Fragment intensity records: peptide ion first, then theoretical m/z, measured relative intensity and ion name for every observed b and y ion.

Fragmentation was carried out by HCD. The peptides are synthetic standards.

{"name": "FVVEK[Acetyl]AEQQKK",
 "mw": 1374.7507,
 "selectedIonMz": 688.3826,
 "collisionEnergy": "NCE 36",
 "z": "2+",
 "data": [[147.1128,140,"y1"],[247.1441,1000,"b2"],[275.2078,170,"y2"],[346.2125,100,"b3"],[403.2664,150,"y3"],[451.2587,160,"y7^2"],[475.2551,40,"b4"],[515.7800,110,"y8^2"],[531.3250,160,"y4"],[565.3142,190,"y9^2"],[614.8484,40,"y10^2"],[645.3607,10,"b5"],[660.3675,230,"y5"],[716.3978,20,"b6"],[731.4046,510,"y6"],[901.5101,440,"y7"],[1030.5527,440,"y8"],[1129.6212,540,"y9"],[1228.6896,20,"y10"]]}

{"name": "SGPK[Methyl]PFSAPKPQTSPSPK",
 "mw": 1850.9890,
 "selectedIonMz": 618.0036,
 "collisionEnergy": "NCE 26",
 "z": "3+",
 "data": [[244.1656,340,"y2"],[384.2242,20,"b4"],[393.7109,40,"b8^2"],[421.2243,620,"y8^2"],[428.2504,50,"y4"],[442.2372,30,"b9^2"],[506.2847,60,"b10^2"],[515.2824,20,"y5"],[533.7982,290,"y10^2"],[554.8111,60,"b11^2"],[616.3301,90,"y6"],[618.8404,60,"b12^2"],[628.3453,50,"b6"],[669.3643,50,"b13^2"],[712.8802,110,"b14^2"],[715.3774,80,"b7"],[734.8934,190,"y14^2"],[744.3887,50,"y7"],[786.4145,1000,"b8"],[804.9227,530,"b16^2"],[841.4414,980,"y8"],[969.5364,50,"y9"],[1011.5622,230,"b10"],[1066.5891,50,"y10"]]}

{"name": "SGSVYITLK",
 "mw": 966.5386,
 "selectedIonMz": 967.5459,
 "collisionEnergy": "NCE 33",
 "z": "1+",
 "data": [[145.0608,40,"b2"],[147.1128,310,"y1"],[232.0928,320,"b3"],[260.1969,230,"y2"],[331.1612,570,"b4"],[361.2445,1000,"y3"],[474.3286,490,"y4"],[494.2245,690,"b5"],[607.3086,190,"b6"],[637.3920,460,"y5"],[708.3563,230,"b7"],[736.4603,60,"y6"],[821.4404,50,"b8"],[823.4924,30,"y7"]]}

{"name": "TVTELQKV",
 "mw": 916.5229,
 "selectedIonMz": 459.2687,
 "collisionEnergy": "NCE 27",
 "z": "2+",
 "data": [[118.0863,70,"y1"],[201.1234,420,"b2"],[246.1812,160,"y2"],[302.1711,30,"b3"],[359.2107,40,"y6^2"],[374.2398,60,"y3"],[400.7292,20,"b7^2"],[431.2137,20,"b4"],[487.3239,140,"y4"],[544.2977,10,"b5"],[616.3665,90,"y5"],[717.4141,1000,"y6"],[800.4512,20,"b7"],[816.4825,30,"y7"]]}

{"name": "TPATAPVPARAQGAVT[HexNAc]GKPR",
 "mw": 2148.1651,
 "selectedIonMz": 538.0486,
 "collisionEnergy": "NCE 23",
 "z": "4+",
 "data": [[199.1077,320,"b2"],[270.1448,260,"b3"],[371.1925,230,"b4"],[442.2296,1000,"b5"],[457.2881,50,"y4"],[569.9882,320,"y15^3"],[593.6672,160,"y16^3"],[627.3498,70,"y17^3"],[638.3508,70,"b7"],[645.3517,130,"b14^2"],[651.0288,60,"y18^3"],[694.8859,60,"b15^2"],[756.4181,250,"y13^2"],[854.4786,40,"y15^2"]]}

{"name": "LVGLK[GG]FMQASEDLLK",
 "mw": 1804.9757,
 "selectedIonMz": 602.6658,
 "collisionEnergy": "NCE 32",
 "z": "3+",
 "data": [[147.1128,330,"y1"],[213.1598,600,"b2"],[260.1969,330,"y2"],[270.1812,230,"b3"],[373.2809,200,"y3"],[383.2653,60,"b4"],[488.3079,230,"y4"],[617.3505,160,"y5"],[625.4032,80,"b5"],[704.3825,720,"y6"],[712.3661,440,"y11^2"],[768.9081,110,"y12^2"],[772.4716,160,"b6"],[775.4196,1000,"y7"],[797.4189,260,"y13^2"],[846.9531,160,"y14^2"],[903.4782,550,"y8"],[1034.5187,590,"y9"],[1181.5870,710,"y10"],[1423.7250,50,"y11"]]}

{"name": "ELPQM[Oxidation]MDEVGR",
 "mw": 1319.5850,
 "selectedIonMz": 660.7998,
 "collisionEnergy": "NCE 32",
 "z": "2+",
 "data": [[175.1190,100,"y1"],[232.1404,110,"y2"],[243.1339,50,"b2"],[331.2088,80,"y3"],[460.2514,110,"y4"],[491.2101,50,"y8^2"],[539.7365,1000,"y9^2"],[575.2784,110,"y5"],[596.2784,10,"y10^2"],[706.3188,180,"y6"],[853.3542,250,"y7"],[981.4128,80,"y8"],[1078.4656,150,"y9"]]}

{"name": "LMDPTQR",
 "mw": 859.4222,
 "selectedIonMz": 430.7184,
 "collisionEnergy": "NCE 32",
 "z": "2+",
 "data": [[175.1190,60,"y1"],[245.1318,50,"b2"],[251.1426,50,"y4^2"],[303.1775,20,"y2"],[360.1588,30,"b3"],[404.2252,40,"y3"],[501.2780,1000,"y4"],[616.3049,240,"y5"],[747.3454,100,"y6"]]}

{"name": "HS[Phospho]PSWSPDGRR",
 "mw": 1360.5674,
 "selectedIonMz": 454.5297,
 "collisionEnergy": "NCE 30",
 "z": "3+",
 "data": [[175.1190,190,"y1"],[194.6244,530,"y3^2"],[300.6642,110,"y5^2"],[305.0645,360,"b2"],[344.1803,60,"y6^2"],[388.2415,110,"y3"],[437.2199,80,"y7^2"],[480.7359,80,"y8^2"],[489.1494,20,"b4"],[503.2685,30,"y4"],[529.2623,1000,"y9^2"],[600.3212,50,"y5"],[612.7615,40,"y10^2"],[675.2286,20,"b5"],[687.3533,20,"y6"],[974.3404,40,"b8"]]}

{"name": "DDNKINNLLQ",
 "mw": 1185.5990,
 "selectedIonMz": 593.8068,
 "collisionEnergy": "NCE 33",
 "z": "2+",
 "data": [[147.0764,1000,"y1"],[231.0612,40,"b2"],[260.1605,340,"y2"],[345.1041,30,"b3"],[407.6881,140,"b7^2"],[464.2302,40,"b8^2"],[473.1991,60,"b4"],[586.2831,110,"b5"],[700.3260,70,"b6"],[814.3690,230,"b7"],[927.4531,100,"b8"],[1040.5371,30,"b9"]]}

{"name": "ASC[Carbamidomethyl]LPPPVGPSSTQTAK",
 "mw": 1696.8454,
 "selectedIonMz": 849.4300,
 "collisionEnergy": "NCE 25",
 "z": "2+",
 "data": [[319.1071,150,"b3"],[432.1911,80,"b4"],[529.2439,40,"b5"],[536.7853,30,"y11^2"],[585.3117,60,"y12^2"],[633.8381,1000,"y13^2"],[690.3801,30,"y14^2"],[819.4207,20,"y8"],[822.4178,20,"b8"],[876.4421,50,"y9"],[1072.5634,40,"y11"],[1169.6161,160,"y12"],[1266.6688,520,"y13"]]}

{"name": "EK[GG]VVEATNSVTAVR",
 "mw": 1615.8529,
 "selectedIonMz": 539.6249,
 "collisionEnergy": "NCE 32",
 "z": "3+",
 "data": [[175.1190,140,"y1"],[274.1874,50,"y2"],[345.2245,150,"y3"],[372.1878,70,"b2"],[385.7058,10,"b6^2"],[436.2296,20,"b7^2"],[446.2722,1000,"y4"],[471.2562,90,"b3"],[536.7671,30,"b9^2"],[545.3406,360,"y5"],[570.3246,50,"b4"],[632.3726,450,"y6"],[699.3672,90,"b5"],[746.4155,310,"y7"],[770.4043,130,"b6"],[847.4632,60,"y8"],[871.4520,60,"b7"],[1072.5270,30,"b9"]]}